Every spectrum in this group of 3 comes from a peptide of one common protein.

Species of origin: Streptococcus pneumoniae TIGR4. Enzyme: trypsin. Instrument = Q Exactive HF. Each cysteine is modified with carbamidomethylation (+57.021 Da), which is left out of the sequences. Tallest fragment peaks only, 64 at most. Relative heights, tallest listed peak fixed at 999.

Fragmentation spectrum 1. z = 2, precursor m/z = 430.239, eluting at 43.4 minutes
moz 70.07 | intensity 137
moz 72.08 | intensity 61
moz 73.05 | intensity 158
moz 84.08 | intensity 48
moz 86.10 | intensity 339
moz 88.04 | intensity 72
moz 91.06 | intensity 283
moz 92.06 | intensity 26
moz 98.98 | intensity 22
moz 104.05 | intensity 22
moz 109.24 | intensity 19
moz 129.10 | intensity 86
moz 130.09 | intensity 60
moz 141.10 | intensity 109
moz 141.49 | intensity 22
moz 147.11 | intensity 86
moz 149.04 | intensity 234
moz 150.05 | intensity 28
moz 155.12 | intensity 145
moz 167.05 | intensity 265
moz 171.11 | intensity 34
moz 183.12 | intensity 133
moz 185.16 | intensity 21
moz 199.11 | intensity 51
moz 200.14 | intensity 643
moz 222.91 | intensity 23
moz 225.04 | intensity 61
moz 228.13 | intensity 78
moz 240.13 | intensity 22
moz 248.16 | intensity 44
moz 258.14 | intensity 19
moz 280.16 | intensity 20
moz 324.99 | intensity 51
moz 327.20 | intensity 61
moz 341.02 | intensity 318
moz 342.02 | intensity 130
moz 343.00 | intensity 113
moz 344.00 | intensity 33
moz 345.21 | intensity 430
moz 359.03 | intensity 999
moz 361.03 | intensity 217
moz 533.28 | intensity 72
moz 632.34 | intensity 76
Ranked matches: {"NIVGMPTK": 0.99}
Fragment assignments:
70.07,immonium P
72.08,immonium V
84.08,immonium K-NH3
86.10,immonium L/I
104.05,immonium M
129.10,y1-H2O+
130.09,y1-NH3+
147.11,y1+
200.14,a2+
228.13,b2+
248.16,y2+
258.14,y5-H2O++
327.20,b3+
345.21,y3+
533.28,y5+
632.34,y6+

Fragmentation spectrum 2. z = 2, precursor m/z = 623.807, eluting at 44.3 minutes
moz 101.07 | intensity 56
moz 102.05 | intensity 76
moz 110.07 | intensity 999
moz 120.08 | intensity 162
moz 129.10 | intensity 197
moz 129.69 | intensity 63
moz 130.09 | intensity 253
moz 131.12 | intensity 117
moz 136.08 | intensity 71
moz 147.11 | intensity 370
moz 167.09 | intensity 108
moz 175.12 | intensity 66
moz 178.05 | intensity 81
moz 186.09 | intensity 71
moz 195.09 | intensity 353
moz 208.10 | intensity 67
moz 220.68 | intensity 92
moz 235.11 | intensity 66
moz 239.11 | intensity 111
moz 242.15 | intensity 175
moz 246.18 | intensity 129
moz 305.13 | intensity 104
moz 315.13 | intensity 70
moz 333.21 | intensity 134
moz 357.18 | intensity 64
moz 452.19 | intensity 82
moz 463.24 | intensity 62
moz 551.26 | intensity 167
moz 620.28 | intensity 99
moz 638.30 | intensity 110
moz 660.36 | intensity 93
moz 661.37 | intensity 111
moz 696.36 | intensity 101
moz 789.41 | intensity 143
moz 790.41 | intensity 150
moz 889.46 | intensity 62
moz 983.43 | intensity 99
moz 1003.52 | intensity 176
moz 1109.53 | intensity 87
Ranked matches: {"HGQEVSFESVK": 0.99}
Fragment assignments:
101.07,immonium Q
102.05,immonium E
110.07,immonium H
120.08,immonium F
129.10,y1-H2O+
130.09,y1-NH3+
147.11,y1+
167.09,a2+
186.09,internal GQ
195.09,b2+
235.11,internal SF
246.18,y2+
305.13,b3-H2O+
315.13,internal GQE
333.21,y3+
357.18,internal QEV
452.19,b4+
551.26,b5+
620.28,b6-H2O+
638.30,b6+
696.36,y6+
983.43,b9-H2O+
1109.53,y10+

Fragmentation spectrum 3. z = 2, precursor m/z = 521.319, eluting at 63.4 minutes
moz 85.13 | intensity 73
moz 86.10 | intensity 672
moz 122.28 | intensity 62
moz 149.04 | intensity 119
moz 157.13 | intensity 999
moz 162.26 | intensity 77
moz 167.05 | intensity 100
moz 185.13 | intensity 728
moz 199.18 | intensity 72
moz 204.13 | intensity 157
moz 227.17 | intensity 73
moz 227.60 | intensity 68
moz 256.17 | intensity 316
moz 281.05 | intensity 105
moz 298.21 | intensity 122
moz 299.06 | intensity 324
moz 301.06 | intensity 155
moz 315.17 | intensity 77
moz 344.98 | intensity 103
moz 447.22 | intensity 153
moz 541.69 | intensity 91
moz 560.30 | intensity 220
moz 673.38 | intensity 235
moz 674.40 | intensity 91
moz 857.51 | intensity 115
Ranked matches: {"ALAILLNEGK": 0.99}
Fragment assignments:
86.10,immonium L/I
157.13,a2+
185.13,b2+
204.13,y2+
256.17,b3+
298.21,internal LAI
315.17,y3-H2O+
447.22,y4+
560.30,y5+
673.38,y6+
857.51,y8+

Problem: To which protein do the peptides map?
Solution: Iron-compound ABC transporter, iron-compound-binding protein (SP_1872, A0A0H2URK5).

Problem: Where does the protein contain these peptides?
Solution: NIVGMPTK (79-86), ALAILLNEGK (198-207), HGQEVSFESVK (238-248).

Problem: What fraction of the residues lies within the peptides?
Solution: 9% coverage, from 29 of 321 residues.